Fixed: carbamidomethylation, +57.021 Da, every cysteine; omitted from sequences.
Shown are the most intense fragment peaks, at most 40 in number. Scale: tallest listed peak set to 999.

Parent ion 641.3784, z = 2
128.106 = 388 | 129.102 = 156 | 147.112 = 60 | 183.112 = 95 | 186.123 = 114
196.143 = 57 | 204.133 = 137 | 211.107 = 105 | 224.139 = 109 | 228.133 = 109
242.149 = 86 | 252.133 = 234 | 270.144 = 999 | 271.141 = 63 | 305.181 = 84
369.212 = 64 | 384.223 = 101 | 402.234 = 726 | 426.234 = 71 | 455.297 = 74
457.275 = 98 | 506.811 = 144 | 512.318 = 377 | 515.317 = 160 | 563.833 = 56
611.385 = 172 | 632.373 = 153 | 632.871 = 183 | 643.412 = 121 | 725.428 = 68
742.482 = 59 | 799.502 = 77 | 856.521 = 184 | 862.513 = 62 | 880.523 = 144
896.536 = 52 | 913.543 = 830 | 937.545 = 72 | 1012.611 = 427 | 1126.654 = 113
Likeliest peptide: [+42.0106]-LNVGGGVKIPTGK
Confidence: 80%
Measured neutral mass: 1280.742 Da
Peak labels: 128.106 [a1]; 129.102 [y1-18]; 147.112 [y1]; 186.123 [y2-18]; 204.133 [y2]; 242.149 [a2]; 252.133 [b2-18]; 270.144 [b2]; 271.141 [internal NVG]; 305.181 [y3]; 369.212 [b3]; 384.223 [b8^2]; 402.234 [y4]; 426.234 [b4]; 457.275 [y10^2]; 506.811 [y11^2]; 515.317 [y5]; 563.833 [y12^2]; 632.373 [precursor-18^2]; 632.871 [precursor-18^2 iso1]; 643.412 [y6]; 742.482 [y7]; 799.502 [y8]; 856.521 [y9]; 862.513 [b9-18]; 880.523 [b9]; 913.543 [y10]; 1012.611 [y11]; 1126.654 [y12]

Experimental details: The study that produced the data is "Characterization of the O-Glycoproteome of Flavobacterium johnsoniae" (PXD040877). Organism: Flavobacterium johnsoniae UW101. The protein sample was treated with trypsin for digestion. MS/MS acquired on Orbitrap Fusion Lumos.